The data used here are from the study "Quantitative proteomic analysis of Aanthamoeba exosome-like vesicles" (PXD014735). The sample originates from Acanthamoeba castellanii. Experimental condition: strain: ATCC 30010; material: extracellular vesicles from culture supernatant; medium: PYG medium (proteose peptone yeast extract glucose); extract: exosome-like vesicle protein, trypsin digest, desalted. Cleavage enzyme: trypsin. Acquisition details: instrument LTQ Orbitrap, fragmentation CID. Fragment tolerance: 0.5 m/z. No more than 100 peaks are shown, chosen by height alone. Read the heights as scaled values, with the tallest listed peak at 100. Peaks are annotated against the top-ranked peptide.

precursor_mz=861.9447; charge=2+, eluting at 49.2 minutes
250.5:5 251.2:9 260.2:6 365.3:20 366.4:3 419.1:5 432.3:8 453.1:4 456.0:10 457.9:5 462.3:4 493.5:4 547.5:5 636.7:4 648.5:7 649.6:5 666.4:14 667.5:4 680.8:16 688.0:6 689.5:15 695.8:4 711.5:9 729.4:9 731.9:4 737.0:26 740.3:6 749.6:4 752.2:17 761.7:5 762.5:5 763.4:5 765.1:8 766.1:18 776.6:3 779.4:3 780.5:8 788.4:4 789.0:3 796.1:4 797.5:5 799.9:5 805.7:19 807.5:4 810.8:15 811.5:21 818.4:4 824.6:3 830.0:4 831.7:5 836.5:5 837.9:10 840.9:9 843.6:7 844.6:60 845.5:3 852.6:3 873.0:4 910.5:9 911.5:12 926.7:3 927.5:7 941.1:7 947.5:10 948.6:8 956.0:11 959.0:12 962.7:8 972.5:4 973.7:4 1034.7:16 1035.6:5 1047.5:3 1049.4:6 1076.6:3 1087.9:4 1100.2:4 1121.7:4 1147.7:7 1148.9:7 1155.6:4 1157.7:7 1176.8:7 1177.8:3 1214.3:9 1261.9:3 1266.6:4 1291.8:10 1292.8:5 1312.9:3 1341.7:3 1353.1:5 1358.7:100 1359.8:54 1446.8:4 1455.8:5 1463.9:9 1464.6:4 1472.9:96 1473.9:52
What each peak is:
y2 260.2
y4 432.3
y5 547.5
y6 648.5
y8 947.5
y9 1034.7
y10 1147.7
y11 1261.9
y12 1358.7
y13 1472.9
y13++ 737.0
y14++ 805.7
b2 251.2
b3 365.3
b4 462.3
b6 689.5
b7 776.6
b8 962.7
b10 1176.8
b11 1291.8
b13 1463.9
y12-NH3 1341.7
y13-NH3 1455.8
b13-NH3 1446.8
b3 isotope 366.4
y9 isotope 1035.6
b10 isotope 1177.8
b11 isotope 1292.8
y12 isotope 1359.8
y13 isotope 1473.9
Peptide matches:
1. LHNPNLSWLTDGDLK, probability 0.99
Modified residues: none
Precursor error: +0.7 ppm
Source protein: GM2activator protein (ACA1_091540, L8GII7)